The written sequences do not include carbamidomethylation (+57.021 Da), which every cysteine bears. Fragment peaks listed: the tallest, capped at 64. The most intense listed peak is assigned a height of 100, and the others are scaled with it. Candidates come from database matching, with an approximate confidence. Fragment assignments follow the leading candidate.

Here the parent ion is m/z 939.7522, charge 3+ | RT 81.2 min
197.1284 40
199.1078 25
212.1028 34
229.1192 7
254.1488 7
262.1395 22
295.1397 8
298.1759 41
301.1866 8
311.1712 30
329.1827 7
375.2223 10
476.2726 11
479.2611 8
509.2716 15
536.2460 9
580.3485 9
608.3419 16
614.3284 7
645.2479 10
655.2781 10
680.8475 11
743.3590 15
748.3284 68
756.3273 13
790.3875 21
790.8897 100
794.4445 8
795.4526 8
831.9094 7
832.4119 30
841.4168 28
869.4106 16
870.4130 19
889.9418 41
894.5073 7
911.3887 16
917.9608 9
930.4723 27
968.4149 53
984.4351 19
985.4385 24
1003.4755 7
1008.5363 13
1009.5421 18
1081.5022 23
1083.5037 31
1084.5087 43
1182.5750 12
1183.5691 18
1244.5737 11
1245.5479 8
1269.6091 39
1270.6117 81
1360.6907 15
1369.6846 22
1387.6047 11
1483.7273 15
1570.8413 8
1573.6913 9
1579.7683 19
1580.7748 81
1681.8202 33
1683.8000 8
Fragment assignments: y5 at 536.2460 | y7 at 748.3284 | y8 at 911.3887 | y9 at 968.4149 | y10 at 1081.5022 | y11 at 1244.5737 | b4 at 329.1827 | b8 at 743.3590 | b10 at 1003.4755 | b14 at 1387.6047 | b15 at 1573.6913 | b3-H2O at 212.1028 | b4-H2O at 311.1712 | a4 at 301.1866
Possible identities:
* ATGVVGEEPYGPDDWYLGYPDCAGTK: high
Theoretical neutral mass: 2816.2276 Da; Cleavages seen: 10 of 25; Precursor neutral mass: 2816.235 Da; Order taken from the database: A1-V4, V5-E8, P9-Y10, G11-D14, P20-D21, C22-K26

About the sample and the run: In terms of species, the sample is from Ectocarpus siliculosus. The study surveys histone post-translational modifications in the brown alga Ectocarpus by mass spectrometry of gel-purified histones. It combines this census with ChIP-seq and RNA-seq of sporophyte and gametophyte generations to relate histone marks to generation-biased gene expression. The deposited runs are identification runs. Recorded for this sample: strain: Ec32; material: histones from isolated nuclei; extract: acid-extracted histones, SDS-PAGE gel band, protease digest. Enzymatic digestion was performed using trypsin. Instrument = Q Exactive HF-X; fragmentation = HCD.